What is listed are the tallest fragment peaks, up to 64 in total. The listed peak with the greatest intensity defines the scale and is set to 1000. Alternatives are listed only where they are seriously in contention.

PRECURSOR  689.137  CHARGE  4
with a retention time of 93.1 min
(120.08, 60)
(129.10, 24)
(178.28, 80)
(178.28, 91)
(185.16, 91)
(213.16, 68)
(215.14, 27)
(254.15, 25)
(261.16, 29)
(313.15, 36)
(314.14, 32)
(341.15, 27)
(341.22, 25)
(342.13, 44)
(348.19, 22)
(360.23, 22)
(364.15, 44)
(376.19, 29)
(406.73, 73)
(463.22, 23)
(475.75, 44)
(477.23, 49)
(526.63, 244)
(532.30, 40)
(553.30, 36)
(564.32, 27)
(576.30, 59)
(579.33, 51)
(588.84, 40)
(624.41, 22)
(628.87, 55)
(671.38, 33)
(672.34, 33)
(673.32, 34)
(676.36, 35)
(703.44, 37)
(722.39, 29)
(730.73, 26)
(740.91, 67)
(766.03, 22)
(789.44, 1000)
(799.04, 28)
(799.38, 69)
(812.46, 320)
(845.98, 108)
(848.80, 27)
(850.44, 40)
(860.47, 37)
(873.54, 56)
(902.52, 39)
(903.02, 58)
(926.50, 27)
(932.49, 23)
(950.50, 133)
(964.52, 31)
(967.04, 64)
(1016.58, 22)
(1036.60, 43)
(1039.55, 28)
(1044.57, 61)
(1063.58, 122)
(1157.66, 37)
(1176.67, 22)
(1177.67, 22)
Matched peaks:
y3+ +SNK	348.19
y6+ +SQI	676.36
y8+ +HI	926.50
y14++	740.91
y15+++ +P	526.63
y16++ +L	845.98
y16+++	564.32
y17++ +I	902.52
y18++ +E	967.04
y19++ +V	1016.58
b2+ +LV	213.16
b7+	722.39
b9+ +VE	950.50
b10+ +I	1063.58
b11+ +L	1176.67
y1-H2O+	129.10
y11-H2O+	1177.67
b9-H2O+	932.49
a2+	185.16
int(PGV)	254.15
int(FVE)	376.19
int(PGVEGL)	553.30
F immonium	120.08
y17++ iso1	903.02
Putative peptide: LVSFGAFVEILPGVEGLVHISQISNK (good)
Molecular formula: C128H205N31O36
Share of listed intensity explained: 33%
Bond coverage: 10 of 25
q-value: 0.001
Protein match: Small ribosomal subunit protein bS1 homolog (ypfD, P38494)
Residues: 283-308
Species: Bacillus subtilis

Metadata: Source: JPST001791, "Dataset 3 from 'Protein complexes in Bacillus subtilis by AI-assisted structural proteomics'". Species sampled: Bacillus subtilis subsp. subtilis str. 168. Proteolytic enzyme: trypsin. Spectra were acquired on Orbitrap Fusion Lumos.